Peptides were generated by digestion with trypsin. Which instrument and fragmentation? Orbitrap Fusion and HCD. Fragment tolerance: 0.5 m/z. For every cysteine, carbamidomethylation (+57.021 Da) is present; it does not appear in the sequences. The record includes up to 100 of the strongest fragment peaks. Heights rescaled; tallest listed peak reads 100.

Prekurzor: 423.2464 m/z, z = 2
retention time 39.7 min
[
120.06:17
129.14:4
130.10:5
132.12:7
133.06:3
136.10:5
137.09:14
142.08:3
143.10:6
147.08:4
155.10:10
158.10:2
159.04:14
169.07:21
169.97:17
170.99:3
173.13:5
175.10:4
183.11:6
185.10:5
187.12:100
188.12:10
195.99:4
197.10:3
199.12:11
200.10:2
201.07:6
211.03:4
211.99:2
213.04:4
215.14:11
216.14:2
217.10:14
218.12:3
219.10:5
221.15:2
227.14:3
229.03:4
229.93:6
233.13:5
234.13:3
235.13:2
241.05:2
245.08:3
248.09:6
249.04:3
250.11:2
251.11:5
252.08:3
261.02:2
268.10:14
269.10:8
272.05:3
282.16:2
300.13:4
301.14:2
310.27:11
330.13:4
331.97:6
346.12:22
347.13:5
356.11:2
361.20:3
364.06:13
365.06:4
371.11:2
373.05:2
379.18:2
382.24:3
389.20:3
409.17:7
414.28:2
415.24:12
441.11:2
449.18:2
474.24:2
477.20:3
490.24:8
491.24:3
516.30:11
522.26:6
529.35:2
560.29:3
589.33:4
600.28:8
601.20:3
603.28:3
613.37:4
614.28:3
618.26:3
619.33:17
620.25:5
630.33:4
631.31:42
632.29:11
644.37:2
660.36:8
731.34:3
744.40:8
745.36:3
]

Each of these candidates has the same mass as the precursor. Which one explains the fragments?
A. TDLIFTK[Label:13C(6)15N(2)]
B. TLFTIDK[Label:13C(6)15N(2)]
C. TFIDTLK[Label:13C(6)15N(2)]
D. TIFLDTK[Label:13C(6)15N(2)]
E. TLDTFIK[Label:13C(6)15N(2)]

E, which is TLDTFIK[Label:13C(6)15N(2)]. Matches among the b and y ions: 6 for A, 5 for B, 6 for C, 6 for D and 9 for E.

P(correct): 0.99
Marked peaks: 155.10 y1, 268.10 y2, 415.24 y3, 516.30 y4, 631.31 y5, 744.40 y6, 215.14 b2, 330.13 b3, 137.09 y1-H2O, 251.11 y2-NH3, 187.12 a2, 120.06 imm(F), 632.29 y5 isotope, 745.36 y6 isotope